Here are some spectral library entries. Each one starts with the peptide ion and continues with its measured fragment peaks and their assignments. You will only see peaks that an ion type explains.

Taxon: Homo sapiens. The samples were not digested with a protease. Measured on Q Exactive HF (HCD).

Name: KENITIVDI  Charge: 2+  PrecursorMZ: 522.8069
```
1) Mz 74.061 | relInt 0.086 | ion immonium T
2) Mz 84.046 | relInt 0.064 | ion immonium E-H2O
3) Mz 84.082 | relInt 0.272 | ion immonium K-NH3
4) Mz 86.098 | relInt 1.000 | ion immonium L/I
5) Mz 88.041 | relInt 0.055 | ion immonium D
6) Mz 102.056 | relInt 0.073 | ion immonium E
7) Mz 132.103 | relInt 0.568 | ion y1
8) Mz 187.109 | relInt 0.093 | ion int. VD-CO
9) Mz 187.145 | relInt 0.056 | ion int. IT-CO
10) Mz 197.130 | relInt 0.029 | ion int. IT-H2O
11) Mz 215.104 | relInt 0.157 | ion int. VD
12) Mz 215.141 | relInt 0.096 | ion int. IT
13) Mz 229.120 | relInt 0.116 | ion y2-H2O
14) Mz 230.151 | relInt 0.032 | ion a2
15) Mz 240.136 | relInt 0.039 | ion b2-H2O
16) Mz 247.131 | relInt 0.576 | ion y2
17) Mz 258.146 | relInt 0.038 | ion b2
18) Mz 328.189 | relInt 0.039 | ion y3-H2O
19) Mz 457.282 | relInt 0.057 | ion a4
20) Mz 485.275 | relInt 0.107 | ion b4
21) Mz 568.312 | relInt 0.094 | ion b5-H2O
22) Mz 586.325 | relInt 0.093 | ion b5
23) Mz 671.414 | relInt 0.061 | ion a6
24) Mz 681.394 | relInt 0.061 | ion b6-H2O
25) Mz 699.409 | relInt 0.217 | ion b6
26) Mz 770.485 | relInt 0.029 | ion a7
27) Mz 780.464 | relInt 0.037 | ion b7-H2O
28) Mz 798.475 | relInt 0.078 | ion b7
29) Mz 913.505 | relInt 0.086 | ion b8
```
Conf.: high

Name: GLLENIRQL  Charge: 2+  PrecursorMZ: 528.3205
```
1) Mz 84.046 | relInt 0.068 | ion immonium E-H2O
2) Mz 86.098 | relInt 1.000 | ion immonium L/I
3) Mz 101.072 | relInt 0.062 | ion immonium Q
4) Mz 102.056 | relInt 0.039 | ion immonium E
5) Mz 132.103 | relInt 0.120 | ion y1
6) Mz 143.119 | relInt 0.407 | ion a2
7) Mz 171.114 | relInt 0.203 | ion b2
8) Mz 199.182 | relInt 0.028 | ion int. LL-CO
9) Mz 227.177 | relInt 0.032 | ion int. LL
10) Mz 242.152 | relInt 0.053 | ion y2-H2O
11) Mz 243.136 | relInt 0.150 | ion y2-NH3
12) Mz 284.199 | relInt 0.059 | ion b3
13) Mz 357.179 | relInt 0.036 | ion int. LEN
14) Mz 399.240 | relInt 0.026 | ion y3-NH3
15) Mz 416.266 | relInt 0.119 | ion y3
16) Mz 513.281 | relInt 0.022 | ion int. ENIR
17) Mz 626.367 | relInt 0.027 | ion y5-NH3
18) Mz 643.394 | relInt 0.284 | ion y5
19) Mz 754.424 | relInt 0.029 | ion y6-H2O
20) Mz 755.415 | relInt 0.020 | ion y6-NH3
21) Mz 772.437 | relInt 0.312 | ion y6
22) Mz 885.524 | relInt 0.154 | ion y7
```
Conf.: high

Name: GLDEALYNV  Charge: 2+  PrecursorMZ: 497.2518
```
1) Mz 72.082 | relInt 0.810 | ion immonium V
2) Mz 86.098 | relInt 0.735 | ion immonium L/I
3) Mz 87.057 | relInt 0.209 | ion immonium N
4) Mz 102.056 | relInt 0.041 | ion immonium E
5) Mz 118.088 | relInt 0.432 | ion y1
6) Mz 136.077 | relInt 0.708 | ion immonium Y
7) Mz 143.119 | relInt 1.000 | ion a2
8) Mz 171.114 | relInt 0.360 | ion b2
9) Mz 173.094 | relInt 0.039 | ion int. EA-CO
10) Mz 201.089 | relInt 0.055 | ion int. EA
11) Mz 215.105 | relInt 0.159 | ion y2-NH3
12) Mz 232.132 | relInt 0.161 | ion y2
13) Mz 245.079 | relInt 0.246 | ion int. DE
14) Mz 249.162 | relInt 0.041 | ion int. LY-CO
15) Mz 277.157 | relInt 0.045 | ion int. LY
16) Mz 278.116 | relInt 0.165 | ion int. YN
17) Mz 286.142 | relInt 0.173 | ion b3
18) Mz 314.174 | relInt 0.064 | ion int. EAL
19) Mz 316.117 | relInt 0.384 | ion int. DEA
20) Mz 378.169 | relInt 0.059 | ion y3-NH3
21) Mz 395.195 | relInt 0.043 | ion y3
22) Mz 429.202 | relInt 0.143 | ion int. LDEA
23) Mz 486.221 | relInt 0.066 | ion b5
24) Mz 599.307 | relInt 0.040 | ion b6
```
Conf.: high

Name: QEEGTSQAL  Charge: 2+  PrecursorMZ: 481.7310
```
1) Mz 74.061 | relInt 0.151 | ion immonium T
2) Mz 84.046 | relInt 0.483 | ion immonium E-H2O
3) Mz 86.098 | relInt 1.000 | ion immonium L/I
4) Mz 101.072 | relInt 0.364 | ion a1
5) Mz 102.056 | relInt 0.158 | ion immonium E
6) Mz 132.103 | relInt 0.842 | ion y1
7) Mz 185.130 | relInt 0.050 | ion y2-H2O
8) Mz 203.141 | relInt 0.441 | ion y2
9) Mz 241.084 | relInt 0.104 | ion b2-NH3
10) Mz 258.110 | relInt 0.057 | ion b2
11) Mz 313.190 | relInt 0.042 | ion y3-H2O
12) Mz 370.128 | relInt 0.043 | ion b3-NH3
13) Mz 426.166 | relInt 0.043 | ion b4-H2O
14) Mz 427.150 | relInt 0.043 | ion b4-NH3
15) Mz 527.215 | relInt 0.093 | ion b5-H2O
16) Mz 528.200 | relInt 0.063 | ion b5-NH3
17) Mz 545.225 | relInt 0.091 | ion b5
18) Mz 614.248 | relInt 0.070 | ion b6-H2O
19) Mz 632.258 | relInt 0.050 | ion b6
20) Mz 742.307 | relInt 0.085 | ion b7-H2O
21) Mz 760.315 | relInt 0.046 | ion b7
```
Conf.: high